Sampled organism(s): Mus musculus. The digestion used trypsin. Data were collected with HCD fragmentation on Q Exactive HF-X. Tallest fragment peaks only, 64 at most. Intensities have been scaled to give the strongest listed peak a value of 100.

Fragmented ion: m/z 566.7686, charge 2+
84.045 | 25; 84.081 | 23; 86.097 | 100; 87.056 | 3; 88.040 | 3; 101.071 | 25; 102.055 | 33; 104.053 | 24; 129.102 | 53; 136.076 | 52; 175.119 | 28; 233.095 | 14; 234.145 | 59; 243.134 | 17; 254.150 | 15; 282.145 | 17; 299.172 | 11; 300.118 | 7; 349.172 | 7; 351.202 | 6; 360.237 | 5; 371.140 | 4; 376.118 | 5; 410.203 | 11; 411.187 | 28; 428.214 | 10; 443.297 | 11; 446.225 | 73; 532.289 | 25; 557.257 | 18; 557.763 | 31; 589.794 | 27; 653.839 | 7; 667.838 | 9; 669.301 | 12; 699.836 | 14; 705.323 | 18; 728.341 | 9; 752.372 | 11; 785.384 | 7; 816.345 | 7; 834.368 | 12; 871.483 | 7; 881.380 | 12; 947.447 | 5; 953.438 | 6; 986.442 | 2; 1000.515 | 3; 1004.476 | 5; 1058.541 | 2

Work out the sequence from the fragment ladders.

The precursor appears at m/z 566.7686 with charge 2+; its neutral mass is 1131.523 Da.

y ions in order from the C-terminus, measured from water plus a proton (19.018):
y2 234.145: +215.127 = possibly K + S
y3 349.172: +115.027 = D
y4 446.225: +97.053 = P
y6 705.323: +259.098 = possibly C + R, or M + Q
y7 834.368: +129.045 = E
y8 947.447: +113.079 = L/I
y9 1004.476: +57.029 = G
What is left from the last y ion to MH+: 128.05 = Q

We read the b series from the N-terminus, starting from a proton (1.007):
b? 299.172: +298.165 = a gap (residues unknown)
b? 428.214: +129.042 = E

That gives QGLE[259.098 Da]PD[215.127 Da]; these steps do not settle the rest. L is written for L/I.

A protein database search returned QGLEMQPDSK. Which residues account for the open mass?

259.098: MQ, 259.099 by calculation
215.127: SK, 215.127 by calculation
Peptide mass: 1131.523 Da (calculated).

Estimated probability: 99%
Peak assignments:
imm E-H2O: 84.045
imm K-NH3: 84.081
imm L/I: 86.097
imm D: 88.040
a1: 101.071
imm E: 102.055
imm M: 104.053
y1-H2O: 129.102
y2: 234.145
int(LE): 243.134
b3-NH3: 282.145
b3: 299.172
int(PDS): 300.118
y3: 349.172
b4-H2O: 410.203
b4-NH3: 411.187
b4: 428.214
y4: 446.225
y5-NH3: 557.257
parent-H2O 2+: 557.763
b6-H2O: 669.301
y6: 705.323
y7: 834.368
b8-H2O: 881.380
y8: 947.447
y9: 1004.476